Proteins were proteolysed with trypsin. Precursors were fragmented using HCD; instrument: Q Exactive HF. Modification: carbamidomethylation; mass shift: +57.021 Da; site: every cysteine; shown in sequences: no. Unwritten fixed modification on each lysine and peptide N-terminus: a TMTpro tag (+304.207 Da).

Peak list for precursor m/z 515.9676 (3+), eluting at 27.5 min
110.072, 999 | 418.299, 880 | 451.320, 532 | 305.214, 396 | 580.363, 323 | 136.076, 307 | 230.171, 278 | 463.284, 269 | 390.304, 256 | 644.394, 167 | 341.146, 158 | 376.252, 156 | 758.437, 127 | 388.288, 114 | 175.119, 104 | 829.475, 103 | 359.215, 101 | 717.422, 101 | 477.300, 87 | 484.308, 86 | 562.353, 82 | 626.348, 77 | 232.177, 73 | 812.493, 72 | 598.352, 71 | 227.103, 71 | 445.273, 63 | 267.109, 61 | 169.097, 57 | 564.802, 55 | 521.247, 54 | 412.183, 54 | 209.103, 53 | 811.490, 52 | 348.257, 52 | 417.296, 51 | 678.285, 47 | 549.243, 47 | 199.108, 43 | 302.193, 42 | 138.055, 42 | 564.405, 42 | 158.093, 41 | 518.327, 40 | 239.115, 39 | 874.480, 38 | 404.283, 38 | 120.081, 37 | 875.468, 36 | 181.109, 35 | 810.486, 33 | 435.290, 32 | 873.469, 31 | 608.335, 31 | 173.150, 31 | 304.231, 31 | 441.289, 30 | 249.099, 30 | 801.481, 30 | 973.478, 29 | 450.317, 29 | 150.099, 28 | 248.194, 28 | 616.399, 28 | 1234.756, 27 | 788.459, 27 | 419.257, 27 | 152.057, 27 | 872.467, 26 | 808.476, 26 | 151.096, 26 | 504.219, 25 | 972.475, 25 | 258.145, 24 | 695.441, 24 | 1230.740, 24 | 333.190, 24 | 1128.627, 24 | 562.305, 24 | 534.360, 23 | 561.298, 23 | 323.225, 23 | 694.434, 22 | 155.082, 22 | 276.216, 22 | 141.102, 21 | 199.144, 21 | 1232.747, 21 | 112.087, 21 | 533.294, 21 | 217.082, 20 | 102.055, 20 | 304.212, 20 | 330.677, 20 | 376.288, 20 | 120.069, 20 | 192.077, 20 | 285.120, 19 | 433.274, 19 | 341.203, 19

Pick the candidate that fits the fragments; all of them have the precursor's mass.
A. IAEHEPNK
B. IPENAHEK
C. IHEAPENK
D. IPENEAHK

It's B: IPENAHEK. Ion matches (b and y): 3 for A, 10 for B, 3 for C and 6 for D.

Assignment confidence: 0.99
Annotated peaks: 451.32 is y1+, 580.36 is y2+, 717.42 is y3+, 359.22 is y3++, 788.46 is y4+, 564.80 is y7++, 418.30 is b1+, 644.39 is b3+, 758.44 is b4+, 829.48 is b5+, 562.35 is y2-H2O+, 390.30 is a1+, 616.40 is a3+, 801.48 is a5+, 181.11 is internal AH-CO, 199.11 is internal PE-CO, 209.10 is internal AH, 227.10 is internal PE, 239.12 is internal HE-CO, 249.10 is internal HE-H2O, 267.11 is internal HE, 341.15 is internal PEN, 412.18 is internal PENA, 549.24 is internal PENAH, 678.29 is internal PENAHE, 102.06 is Imm-E, 110.07 is Imm-H, 305.21 is intact tag